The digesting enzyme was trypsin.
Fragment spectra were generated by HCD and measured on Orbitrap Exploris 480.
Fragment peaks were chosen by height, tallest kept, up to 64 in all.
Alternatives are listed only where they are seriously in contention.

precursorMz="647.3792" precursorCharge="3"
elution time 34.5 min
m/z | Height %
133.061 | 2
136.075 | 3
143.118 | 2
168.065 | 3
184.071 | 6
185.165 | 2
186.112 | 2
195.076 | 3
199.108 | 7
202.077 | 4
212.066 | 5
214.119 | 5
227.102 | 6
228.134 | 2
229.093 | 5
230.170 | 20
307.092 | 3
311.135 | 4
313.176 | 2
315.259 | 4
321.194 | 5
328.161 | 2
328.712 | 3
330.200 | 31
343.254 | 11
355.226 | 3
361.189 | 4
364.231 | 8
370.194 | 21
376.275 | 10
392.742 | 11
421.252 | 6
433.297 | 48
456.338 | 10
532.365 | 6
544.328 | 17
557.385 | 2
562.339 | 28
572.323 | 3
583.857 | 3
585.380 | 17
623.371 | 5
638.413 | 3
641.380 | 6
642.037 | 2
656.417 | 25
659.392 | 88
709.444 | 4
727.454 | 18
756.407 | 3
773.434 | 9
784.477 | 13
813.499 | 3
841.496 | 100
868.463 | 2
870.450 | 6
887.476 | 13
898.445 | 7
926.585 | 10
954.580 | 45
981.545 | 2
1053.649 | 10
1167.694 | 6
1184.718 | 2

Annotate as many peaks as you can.
376.275 is y_1 +K(+229.16); 433.297 is y_2 +G; 562.339 is y_3 +E; 659.392 is y_4 +P; 330.200 is y_4(2+); 773.434 is y_5 +N; 887.476 is y_6 +N; 343.254 is b_1 +(+229.16)-I; 456.338 is b_2 +I; 585.380 is b_3 +E; 656.417 is b_4 +A; 727.454 is b_5 +A; 784.477 is b_6 +G; 841.496 is b_7 +G; 954.580 is b_8 +L; 1053.649 is b_9 +V; 1167.694 is b_10 +N; 544.328 is y_3-H2O; 321.194 is y_4-H2O(2+); 756.407 is y_5-NH3; 870.450 is y_6-NH3; 638.413 is b_4-H2O; 709.444 is b_5-H2O; 315.259 is a_1; 557.385 is a_3; 813.499 is a_7; 926.585 is a_8; 641.380 is prec-H2O(3+); 199.108 is PE-CO internal; 214.119 is VN internal; 227.102 is PE internal; 228.134 is GGL internal; 229.093 is NN internal; 328.161 is VNN internal; 230.170 is tag ion

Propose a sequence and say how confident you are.
(+229.16)-IIEAAGGLVNNPEGK(+229.16)
Chance of being right: 99%
Next best: none close

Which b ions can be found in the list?
b1, b2, b3, b4, b5, b6, b7, b8, b9 and b10.

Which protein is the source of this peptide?
NUDIX domain-containing protein (EU348_03555, A0A411DIT4, Chryseobacterium indologenes), residues 67 to 81.

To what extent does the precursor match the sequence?
That is an error of +0.7 ppm, since the calculated m/z is 647.3788.